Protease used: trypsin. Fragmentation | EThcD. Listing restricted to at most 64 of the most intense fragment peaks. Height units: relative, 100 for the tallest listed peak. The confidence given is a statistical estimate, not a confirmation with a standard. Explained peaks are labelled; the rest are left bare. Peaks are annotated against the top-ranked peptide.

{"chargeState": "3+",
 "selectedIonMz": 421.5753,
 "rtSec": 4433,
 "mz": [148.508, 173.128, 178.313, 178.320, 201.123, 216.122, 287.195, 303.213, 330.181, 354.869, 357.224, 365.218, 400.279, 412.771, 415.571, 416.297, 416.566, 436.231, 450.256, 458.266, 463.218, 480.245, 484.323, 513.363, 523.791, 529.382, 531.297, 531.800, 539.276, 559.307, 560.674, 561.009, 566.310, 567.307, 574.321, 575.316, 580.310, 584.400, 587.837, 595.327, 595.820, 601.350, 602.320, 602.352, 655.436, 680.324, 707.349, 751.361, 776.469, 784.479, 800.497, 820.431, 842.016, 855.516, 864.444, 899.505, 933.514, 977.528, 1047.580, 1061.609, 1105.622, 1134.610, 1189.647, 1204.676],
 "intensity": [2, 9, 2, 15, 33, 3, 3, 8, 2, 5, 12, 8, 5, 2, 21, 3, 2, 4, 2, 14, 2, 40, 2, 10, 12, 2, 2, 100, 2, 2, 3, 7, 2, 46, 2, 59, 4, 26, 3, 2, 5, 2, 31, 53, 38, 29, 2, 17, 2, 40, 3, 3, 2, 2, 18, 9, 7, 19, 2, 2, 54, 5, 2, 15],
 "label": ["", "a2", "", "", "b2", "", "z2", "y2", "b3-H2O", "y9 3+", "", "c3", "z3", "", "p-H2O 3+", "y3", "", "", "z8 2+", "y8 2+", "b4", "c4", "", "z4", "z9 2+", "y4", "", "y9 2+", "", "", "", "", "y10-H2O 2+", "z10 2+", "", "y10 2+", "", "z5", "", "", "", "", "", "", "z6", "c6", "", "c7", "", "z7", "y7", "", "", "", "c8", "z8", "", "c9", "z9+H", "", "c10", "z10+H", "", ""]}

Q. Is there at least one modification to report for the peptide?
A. No.

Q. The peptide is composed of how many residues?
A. Residues: 11.

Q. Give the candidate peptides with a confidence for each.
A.
1) LSFDEAAILKR (0.99)